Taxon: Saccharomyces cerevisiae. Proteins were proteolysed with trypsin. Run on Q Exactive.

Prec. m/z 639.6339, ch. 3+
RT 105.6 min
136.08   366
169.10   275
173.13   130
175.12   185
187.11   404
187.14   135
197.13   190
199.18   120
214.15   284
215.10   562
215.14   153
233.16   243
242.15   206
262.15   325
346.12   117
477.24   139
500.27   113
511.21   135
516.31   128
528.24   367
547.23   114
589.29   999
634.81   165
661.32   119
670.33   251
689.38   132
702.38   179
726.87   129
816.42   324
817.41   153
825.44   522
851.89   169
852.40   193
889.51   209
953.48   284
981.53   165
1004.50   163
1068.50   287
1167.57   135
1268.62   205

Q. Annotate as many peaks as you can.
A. y1+ +R = 175.12, y2+ +S = 262.15, y5+ +PTE = 589.29, y6+ +I = 702.38, y7+ +N = 816.42, y8+ +H = 953.48, y8++ = 477.24, y9+ +D = 1068.50, y10+ +V = 1167.57, y11+ +T = 1268.62, y11++ = 634.81, y12++ +A = 670.33, y13++ +L = 726.87, y15++ +C[Methylthio]T = 851.89, b2+ +VD = 215.10, y12-H2O++ = 661.32, a2+ = 187.11, internal TL-CO = 187.14, internal TL-H2O = 197.13, internal TL = 215.14, y15++ isotope = 852.40

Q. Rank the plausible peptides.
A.
- VDC[Methylthio]TLATVDHNIPTESR	near certain, 99%

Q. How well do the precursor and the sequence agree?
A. That is an error of +1.6 ppm, since the calculated m/z is 639.6329.

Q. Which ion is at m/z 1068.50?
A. The identity of the m/z 1068.50 peak is y9+: the last 9 residues (DHNIPTESR), charge 1+.